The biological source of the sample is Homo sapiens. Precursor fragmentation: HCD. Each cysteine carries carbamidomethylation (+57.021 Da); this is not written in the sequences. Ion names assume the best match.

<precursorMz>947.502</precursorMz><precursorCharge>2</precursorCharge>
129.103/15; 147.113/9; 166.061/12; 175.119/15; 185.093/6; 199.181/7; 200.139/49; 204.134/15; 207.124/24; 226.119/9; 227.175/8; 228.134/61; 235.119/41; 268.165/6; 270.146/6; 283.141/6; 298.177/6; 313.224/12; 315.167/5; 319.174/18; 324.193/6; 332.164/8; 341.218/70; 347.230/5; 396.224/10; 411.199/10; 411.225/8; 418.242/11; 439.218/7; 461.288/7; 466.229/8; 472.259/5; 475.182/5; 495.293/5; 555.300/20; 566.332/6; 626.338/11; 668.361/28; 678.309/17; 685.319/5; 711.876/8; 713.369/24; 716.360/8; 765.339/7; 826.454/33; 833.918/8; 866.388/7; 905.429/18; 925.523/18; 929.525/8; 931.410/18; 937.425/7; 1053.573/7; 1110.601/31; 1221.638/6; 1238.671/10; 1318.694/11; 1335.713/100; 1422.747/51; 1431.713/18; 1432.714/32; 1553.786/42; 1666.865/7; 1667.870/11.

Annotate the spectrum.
[(175.119, "y1 +R"), (319.174, "y3 +SG"), (418.242, "y4 +V"), (555.300, "y5 +H"), (626.338, "y6 +A"), (713.369, "y7 +S"), (826.454, "y8 +L"), (925.523, "y9 +V"), (1053.573, "y10 +Q"), (1110.601, "y11 +G"), (1238.671, "y12 +Q"), (1335.713, "y13 +P"), (668.361, "y13++"), (1422.747, "y14 +S"), (711.876, "y14++"), (1553.786, "y15 +M"), (1666.865, "y16 +L"), (228.134, "b2 +NL"), (341.218, "b3 +L"), (472.259, "b4 +M"), (1221.638, "y12-NH3"), (1318.694, "y13-NH3"), (324.193, "b3-NH3"), (200.139, "a2"), (313.224, "a3"), (185.093, "SP internal"), (199.181, "LL-CO internal"), (226.119, "PQ internal"), (227.175, "LL internal"), (283.141, "PQG internal"), (332.164, "LMS internal"), (411.199, "PQGQ internal"), (1667.870, "y16 13C")]

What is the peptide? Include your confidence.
{"NLLMSPQGQVLSAHVSGR": "very strong, 99%"}

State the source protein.
AP-2 complex subunit mu (AP2M1, Q96CW1), residues 182 to 199.

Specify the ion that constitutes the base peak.
m/z 1335.713 is assigned as y13, that is, the last 13 residues (PQGQVLSAHVSGR), charge 1+.

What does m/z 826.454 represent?
m/z 826.454 is labelled y8, which refers to the last 8 residues (LSAHVSGR), charge 1+.